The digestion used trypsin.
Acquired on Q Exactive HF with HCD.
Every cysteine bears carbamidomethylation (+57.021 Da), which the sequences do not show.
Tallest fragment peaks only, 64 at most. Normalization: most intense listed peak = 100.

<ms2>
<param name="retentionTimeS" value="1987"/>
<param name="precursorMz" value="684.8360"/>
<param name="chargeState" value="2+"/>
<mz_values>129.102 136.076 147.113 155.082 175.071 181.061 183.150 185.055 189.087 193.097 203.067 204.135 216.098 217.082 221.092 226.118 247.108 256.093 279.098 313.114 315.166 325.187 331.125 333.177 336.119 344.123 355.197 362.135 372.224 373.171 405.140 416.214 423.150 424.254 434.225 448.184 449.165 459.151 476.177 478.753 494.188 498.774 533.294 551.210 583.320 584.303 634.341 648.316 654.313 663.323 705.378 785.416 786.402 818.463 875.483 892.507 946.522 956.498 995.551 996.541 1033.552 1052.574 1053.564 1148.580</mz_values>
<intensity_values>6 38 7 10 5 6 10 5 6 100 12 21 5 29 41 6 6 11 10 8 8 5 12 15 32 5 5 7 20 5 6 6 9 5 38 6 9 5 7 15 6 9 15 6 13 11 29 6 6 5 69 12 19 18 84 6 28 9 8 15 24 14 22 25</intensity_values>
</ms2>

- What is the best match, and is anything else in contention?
  GYDSAGIATVTEGK (near certain)

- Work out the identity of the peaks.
  129.102 y1-H2O, 136.076 imm. Y, 147.113 y1, 175.071 internal DS-CO, 185.055 internal DS-H2O, 193.097 a2, 203.067 internal DS, 204.135 y2, 216.098 internal SAG, 221.092 b2, 279.098 internal YD, 315.166 y3-H2O, 331.125 internal DSAG, 333.177 y3, 336.119 b3, 405.140 b4-H2O, 416.214 y4-H2O, 423.150 b4, 434.225 y4, 476.177 b5-H2O, 494.188 b5, 533.294 y5, 551.210 b6, 634.341 y6, 705.378 y7, 818.463 y8, 875.483 y9, 946.522 y10, 1033.552 y11, 1148.580 y12
Likely co-fragmented peptide: TDVGPITTPNPQK (2+, m/z 684.36): 217.082 b2, 372.224 y3, 373.171 b4, 583.320 y5, 785.416 y7, 995.551 y9, 1052.574 y10